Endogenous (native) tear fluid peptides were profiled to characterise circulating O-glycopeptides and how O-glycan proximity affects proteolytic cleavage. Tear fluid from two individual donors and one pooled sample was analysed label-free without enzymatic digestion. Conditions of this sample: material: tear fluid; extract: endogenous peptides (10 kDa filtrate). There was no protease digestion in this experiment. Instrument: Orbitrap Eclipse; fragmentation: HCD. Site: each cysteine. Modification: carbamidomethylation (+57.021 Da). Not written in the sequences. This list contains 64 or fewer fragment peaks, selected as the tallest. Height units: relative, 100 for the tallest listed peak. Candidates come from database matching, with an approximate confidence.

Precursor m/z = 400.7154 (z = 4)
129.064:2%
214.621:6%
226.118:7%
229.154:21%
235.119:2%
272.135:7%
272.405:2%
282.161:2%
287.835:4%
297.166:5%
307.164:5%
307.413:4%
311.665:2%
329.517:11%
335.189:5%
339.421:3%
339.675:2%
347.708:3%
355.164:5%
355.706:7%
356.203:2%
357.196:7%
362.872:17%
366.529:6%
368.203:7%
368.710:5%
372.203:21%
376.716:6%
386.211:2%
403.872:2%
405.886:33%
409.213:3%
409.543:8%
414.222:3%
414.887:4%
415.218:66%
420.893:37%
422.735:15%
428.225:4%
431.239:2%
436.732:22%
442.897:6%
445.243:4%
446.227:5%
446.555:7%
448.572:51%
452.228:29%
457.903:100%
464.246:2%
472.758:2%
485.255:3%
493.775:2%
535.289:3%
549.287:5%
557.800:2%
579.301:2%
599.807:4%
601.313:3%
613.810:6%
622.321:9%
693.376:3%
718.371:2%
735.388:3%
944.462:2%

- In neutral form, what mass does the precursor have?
  Take the m/z, subtract 1.00728, multiply what remains by 4, and you get 1598.832 Da.

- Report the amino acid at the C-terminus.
  Leucine or isoleucine [L/I].

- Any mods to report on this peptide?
  Modifications to report: none.

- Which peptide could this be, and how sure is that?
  {"RDRPARHPQEQPL": "high, 99%"}

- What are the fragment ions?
  214.621 = b3²⁺, 226.118 = int PQ, 229.154 = y2, 235.119 = int HP, 272.135 = b2, 297.166 = b7³⁺, 329.517 = b8³⁺, 368.203 = b6-NH3²⁺, 372.203 = b9³⁺, 376.716 = b6²⁺, 415.218 = b10³⁺, 436.732 = b7-NH3²⁺, 445.243 = b7²⁺, 457.903 = b11³⁺, 485.255 = b8-NH3²⁺, 493.775 = b8²⁺, 549.287 = b9-NH3²⁺, 557.800 = b9²⁺, 579.301 = b5-NH3, 613.810 = b10-NH3²⁺, 622.321 = b10²⁺

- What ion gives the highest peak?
  Peak m/z 457.903 -> b11³⁺: the first 11 residues (RDRPARHPQEQ), charge 3+.

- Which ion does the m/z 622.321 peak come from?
  mz=622.321; ion=b10²⁺; description=the first 10 residues (RDRPARHPQE), charge 2+

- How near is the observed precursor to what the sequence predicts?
  By calculation the m/z is 400.7170, which means an error of -4.0 ppm.

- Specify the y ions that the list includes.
  y2.